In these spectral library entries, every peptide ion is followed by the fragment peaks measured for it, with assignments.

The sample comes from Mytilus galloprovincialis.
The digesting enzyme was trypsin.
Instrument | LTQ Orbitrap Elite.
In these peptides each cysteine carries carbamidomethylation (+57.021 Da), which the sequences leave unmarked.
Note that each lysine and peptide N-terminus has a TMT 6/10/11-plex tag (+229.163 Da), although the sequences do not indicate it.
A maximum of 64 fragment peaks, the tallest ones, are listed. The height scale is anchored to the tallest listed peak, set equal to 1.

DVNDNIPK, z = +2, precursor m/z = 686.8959
{132.142, 0.02}
{136.075, 0.04}
{173.150, 0.03}
{175.119, 0.03}
{175.156, 0.03}
{186.153, 0.03}
{188.160, 0.09}
{200.140, 0.02}
{229.167, 0.02}
{230.077, 0.07}
{230.170, 0.66} <intact tag>
{247.197, 0.02}
{248.181, 0.02}
{251.247, 0.70}
{253.242, 0.63}
{253.254, 0.55}
{257.255, 0.97}
{257.268, 0.73}
{259.262, 0.85}
{261.268, 0.77}
{273.212, 0.16}
{315.203, 0.06}
{315.264, 0.02}
{317.203, 0.02} <a1>
{329.145, 0.03} <int(VND)>
{344.121, 0.05} <int(NDN)>
{345.197, 0.53} <b1>
{351.311, 0.05}
{376.276, 0.20} <y1>
{416.271, 0.18} <a2>
{444.264, 0.10} <b2>
{459.245, 0.02}
{472.323, 0.03}
{473.329, 1.00} <y2>
{558.309, 0.09} <b3>
{575.333, 0.04}
{586.412, 0.06} <y3>
{596.398, 0.03}
{597.351, 0.02}
{601.351, 0.06}
{631.397, 0.07}
{635.418, 0.05}
{637.412, 0.05}
{672.346, 0.02}
{673.335, 0.78} <b4>
{700.456, 0.08} <y4>
{742.359, 0.06}
{759.383, 0.15} <a5>
{770.352, 0.08} <b5-17>
{785.443, 0.02}
{786.377, 0.02}
{787.378, 0.78} <b5>
{815.482, 0.03} <y5>
{855.438, 0.04}
{872.467, 0.24} <a6>
{882.448, 0.02} <b6-18>
{883.437, 0.02} <b6-17>
{900.461, 0.18} <b6>
{1198.624, 0.03}
{1214.652, 0.03}
{1215.656, 0.14}
{1217.660, 0.02}
{1218.663, 0.02}
{1372.783, 0.15} <prec>
Confidence: 0.99

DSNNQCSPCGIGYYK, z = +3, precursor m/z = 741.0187
{110.071, 0.07}
{115.087, 0.07}
{133.043, 0.10} <immonium C(cam)>
{136.076, 0.17} <immonium Y>
{167.082, 0.05}
{175.120, 0.06}
{186.153, 0.06}
{188.160, 0.10}
{212.139, 0.21}
{218.060, 0.09}
{224.102, 0.12}
{230.096, 0.18}
{230.170, 1.00} <intact tag>
{247.196, 0.06}
{251.247, 0.75}
{253.241, 0.60}
{253.254, 0.71}
{255.248, 0.62}
{255.261, 0.53}
{257.255, 0.56}
{258.090, 0.19}
{259.261, 0.59}
{259.274, 0.53}
{260.143, 0.14}
{261.268, 0.64}
{288.137, 0.07}
{315.112, 0.18} <int(PCG)>
{345.196, 0.21} <b1>
{376.275, 0.49} <y1>
{402.218, 0.05}
{432.228, 0.19} <b2>
{473.328, 0.34}
{507.318, 0.06}
{518.278, 0.06} <a3>
{539.338, 0.39} <y2>
{546.272, 0.42} <b3>
{563.296, 0.05}
{632.319, 0.16} <a4>
{643.287, 0.08} <b4-17>
{660.314, 0.41} <b4>
{677.341, 0.10}
{702.402, 0.13} <y3>
{737.434, 0.05}
{759.423, 0.62} <y4>
{760.373, 0.18} <a5>
{762.326, 0.07}
{788.373, 0.36} <b5>
{861.391, 0.06}
{920.407, 0.12} <a6>
{929.523, 0.11} <y6>
{948.398, 0.22} <b6>
{1007.432, 0.10}
{1017.419, 0.17} <b7-18>
{1035.430, 0.14} <b7>
{1089.562, 0.05} <y7>
{1104.694, 0.06}
{1165.847, 0.05}
{1324.654, 0.09}
{1326.653, 0.09}
{1435.118, 0.06}
{1618.120, 0.05}
{1712.524, 0.06}
{1769.581, 0.06}
{1899.300, 0.06}
Confidence: 0.99